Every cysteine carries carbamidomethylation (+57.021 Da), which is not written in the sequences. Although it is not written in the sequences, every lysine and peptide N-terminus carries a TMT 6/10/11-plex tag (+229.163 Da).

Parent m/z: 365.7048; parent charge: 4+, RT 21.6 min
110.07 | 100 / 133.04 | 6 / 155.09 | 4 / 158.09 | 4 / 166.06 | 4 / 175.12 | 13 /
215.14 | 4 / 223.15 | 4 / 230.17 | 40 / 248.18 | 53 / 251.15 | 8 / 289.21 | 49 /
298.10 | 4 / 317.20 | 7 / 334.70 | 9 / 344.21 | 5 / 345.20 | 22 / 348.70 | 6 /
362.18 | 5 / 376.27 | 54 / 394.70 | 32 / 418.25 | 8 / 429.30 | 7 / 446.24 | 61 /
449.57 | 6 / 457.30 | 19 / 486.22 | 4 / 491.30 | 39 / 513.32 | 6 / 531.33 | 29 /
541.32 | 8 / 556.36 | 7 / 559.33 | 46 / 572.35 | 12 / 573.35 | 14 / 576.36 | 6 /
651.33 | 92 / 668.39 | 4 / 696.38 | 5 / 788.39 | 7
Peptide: LSELHCDK
ID confidence: 0.99
Modifications: only the fixed ones
Theoretical neutral mass: 1458.7906 Da
Precursor error: -0.4 ppm
Backbone bonds with an ion: 5 of 7
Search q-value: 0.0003
Order not fixed by the main ion series: L1-E3
Annotated peaks:
y1	376.27
y2	491.30
y3	651.33
y4	788.39
y4²⁺	394.70
b3	559.33
b3-H2O	541.32
a3	531.33
internal-LH-CO	223.15
internal-LH	251.15
internal-HC	298.10
imm. H	110.07
imm. C(cam)	133.04
tag ion	230.17

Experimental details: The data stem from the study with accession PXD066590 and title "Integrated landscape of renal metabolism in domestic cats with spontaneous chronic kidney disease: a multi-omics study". Species of origin: Felis catus. Sample conditions: material: kidney cortex. Proteins were proteolysed with trypsin. Spectra from Orbitrap Fusion Lumos.